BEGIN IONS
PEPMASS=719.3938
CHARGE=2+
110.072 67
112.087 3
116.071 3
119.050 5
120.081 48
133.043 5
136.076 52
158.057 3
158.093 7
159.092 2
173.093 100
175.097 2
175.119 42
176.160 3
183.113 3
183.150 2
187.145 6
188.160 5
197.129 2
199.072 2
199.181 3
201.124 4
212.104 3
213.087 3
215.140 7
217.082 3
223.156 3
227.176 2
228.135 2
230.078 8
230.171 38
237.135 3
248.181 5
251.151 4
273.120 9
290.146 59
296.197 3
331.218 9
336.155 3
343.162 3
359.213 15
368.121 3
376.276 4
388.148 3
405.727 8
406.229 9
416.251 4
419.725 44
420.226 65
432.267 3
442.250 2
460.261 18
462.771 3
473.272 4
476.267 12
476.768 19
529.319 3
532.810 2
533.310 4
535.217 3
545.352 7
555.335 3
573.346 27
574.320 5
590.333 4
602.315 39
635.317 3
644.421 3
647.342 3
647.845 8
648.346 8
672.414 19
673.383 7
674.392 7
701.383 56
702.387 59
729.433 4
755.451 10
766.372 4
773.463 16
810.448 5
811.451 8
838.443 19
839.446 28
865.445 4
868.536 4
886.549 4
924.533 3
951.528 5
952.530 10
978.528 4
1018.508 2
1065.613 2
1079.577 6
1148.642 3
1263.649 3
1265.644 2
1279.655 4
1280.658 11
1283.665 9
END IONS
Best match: (+229.16)-ETLVTLFDN(+0.98)R - secure
Modified residues: a TMT 6/10/11-plex tag on the N-terminus and deamidation on N9
Elemental formula: C61[13C]4H105N14[15N]O21
Calculated mass: 1436.7714 Da
Share of listed intensity explained: 32%
Cleavages seen: 8 of 9
Residues whose order the peaks leave open: F7-D8
Peak labels: y1 = 175.119; y2 = 290.146; y6 = 766.372; y7 = 865.445; y8 = 978.528; y9 = 1079.577; b1 = 359.213; b2 = 460.261; b3 = 573.346; b4 = 672.414; b5 = 773.463; b6 = 886.549; b8 = 1148.642; y1-17 = 158.093; y2-17 = 273.120; y3-17 = 388.148; y4-17 = 535.217; b2-18 = 442.250; b3-18 = 555.335; b5-18 = 755.451; b6-18 = 868.536; a1 = 331.218; a2 = 432.267; a3 = 545.352; a4 = 644.421; R-17 immonium = 112.087; F immonium = 120.081; tag ion = 230.171

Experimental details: organism=Mus musculus. Conditions of this sample: strain: C57BL/6J; material: pancreatic islets.